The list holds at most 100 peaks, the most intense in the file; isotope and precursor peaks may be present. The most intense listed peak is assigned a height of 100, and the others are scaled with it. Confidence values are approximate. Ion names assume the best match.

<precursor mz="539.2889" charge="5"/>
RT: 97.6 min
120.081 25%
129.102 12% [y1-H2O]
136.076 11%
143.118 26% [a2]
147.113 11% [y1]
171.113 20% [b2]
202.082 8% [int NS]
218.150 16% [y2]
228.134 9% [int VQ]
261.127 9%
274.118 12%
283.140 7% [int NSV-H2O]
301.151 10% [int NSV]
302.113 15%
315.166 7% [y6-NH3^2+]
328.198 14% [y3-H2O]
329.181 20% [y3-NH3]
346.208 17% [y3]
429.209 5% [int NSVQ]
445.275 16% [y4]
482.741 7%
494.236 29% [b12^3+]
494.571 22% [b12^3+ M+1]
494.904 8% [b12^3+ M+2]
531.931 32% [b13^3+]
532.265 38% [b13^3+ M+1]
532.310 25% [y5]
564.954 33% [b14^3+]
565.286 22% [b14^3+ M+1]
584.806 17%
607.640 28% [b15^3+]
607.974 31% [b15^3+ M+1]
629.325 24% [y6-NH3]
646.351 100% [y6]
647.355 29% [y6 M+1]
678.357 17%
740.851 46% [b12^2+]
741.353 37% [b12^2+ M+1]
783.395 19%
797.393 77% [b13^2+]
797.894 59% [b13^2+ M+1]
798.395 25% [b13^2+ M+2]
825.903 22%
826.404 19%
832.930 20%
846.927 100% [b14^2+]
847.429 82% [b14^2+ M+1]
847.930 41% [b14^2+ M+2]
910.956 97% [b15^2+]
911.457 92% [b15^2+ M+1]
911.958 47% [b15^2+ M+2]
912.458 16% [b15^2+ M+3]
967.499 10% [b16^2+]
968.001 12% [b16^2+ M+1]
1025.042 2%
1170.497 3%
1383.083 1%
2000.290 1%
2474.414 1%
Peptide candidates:
  AVVHMDERREEQIVQLLNSVQAK, probability 99%
Mods: none
Theoretical neutral mass: 2691.4126 Da
Matched intensity: 87%
Organism: Homo sapiens
Order not shown by the fragments: A1-V2, V3-Q12

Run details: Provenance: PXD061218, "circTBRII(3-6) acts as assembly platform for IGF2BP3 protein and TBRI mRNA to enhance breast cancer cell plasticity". organism=Homo sapiens. Conditions of this sample: strain: MDA-MB-231; material: cell lysate; extract: RNA pull-down with biotinylated antisense probe, on-bead tryptic digest. The digest was prepared with trypsin. The mass spectrometer used was Orbitrap Exploris 480, with HCD as the fragmentation method.